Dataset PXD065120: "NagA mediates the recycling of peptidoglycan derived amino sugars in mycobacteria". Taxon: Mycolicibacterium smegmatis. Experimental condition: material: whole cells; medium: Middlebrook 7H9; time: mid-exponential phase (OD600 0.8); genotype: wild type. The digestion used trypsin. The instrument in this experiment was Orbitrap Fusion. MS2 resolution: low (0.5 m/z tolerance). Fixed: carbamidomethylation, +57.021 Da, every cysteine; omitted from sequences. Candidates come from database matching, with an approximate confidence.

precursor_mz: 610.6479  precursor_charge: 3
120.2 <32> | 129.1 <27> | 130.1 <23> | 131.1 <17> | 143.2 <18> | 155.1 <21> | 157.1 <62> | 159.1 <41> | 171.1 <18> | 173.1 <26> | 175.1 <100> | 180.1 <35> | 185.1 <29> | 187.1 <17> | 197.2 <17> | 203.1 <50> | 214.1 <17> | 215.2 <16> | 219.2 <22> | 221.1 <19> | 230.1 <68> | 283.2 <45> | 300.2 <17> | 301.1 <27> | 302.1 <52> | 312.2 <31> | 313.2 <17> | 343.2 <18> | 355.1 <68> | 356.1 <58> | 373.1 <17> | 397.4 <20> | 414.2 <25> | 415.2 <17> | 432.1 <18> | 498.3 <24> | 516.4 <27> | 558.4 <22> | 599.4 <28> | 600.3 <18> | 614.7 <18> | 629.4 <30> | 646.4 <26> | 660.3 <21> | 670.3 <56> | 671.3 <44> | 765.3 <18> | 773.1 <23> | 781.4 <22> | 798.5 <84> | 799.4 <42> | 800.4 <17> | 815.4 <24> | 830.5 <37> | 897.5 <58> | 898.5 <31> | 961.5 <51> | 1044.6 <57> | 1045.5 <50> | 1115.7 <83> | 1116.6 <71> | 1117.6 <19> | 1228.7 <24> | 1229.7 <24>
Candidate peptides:
- SDVATQIAFVQATWHR: 0.99
Formula: C82H124N24O24
Monoisotopic mass: 1828.9220 Da
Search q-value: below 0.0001
Protein match: 6,7-dimethyl-8-ribityllumazine synthase (ribH, A0R6M2)
Location: 2-17
Order not shown by the fragments: S1-D2, T5-Q6
Explained peaks:
m/z 175.1: y1
m/z 312.2: y2
m/z 498.3: y3
m/z 599.4: y4
m/z 300.2: y4(2+)
m/z 670.3: y5
m/z 798.5: y6
m/z 897.5: y7
m/z 1044.6: y8
m/z 1115.7: y9
m/z 558.4: y9(2+)
m/z 1228.7: y10
m/z 765.3: y13(2+)
m/z 203.1: b2
m/z 302.1: b3
m/z 373.1: b4
m/z 187.1: b4(2+)
m/z 781.4: y6-NH3
m/z 185.1: b2-H2O
m/z 157.1: y1-H2O or y2(2+)
m/z 120.2: F immonium
m/z 159.1: W immonium
m/z 799.4: y6+i
m/z 898.5: y7+i
m/z 1116.6: y9+i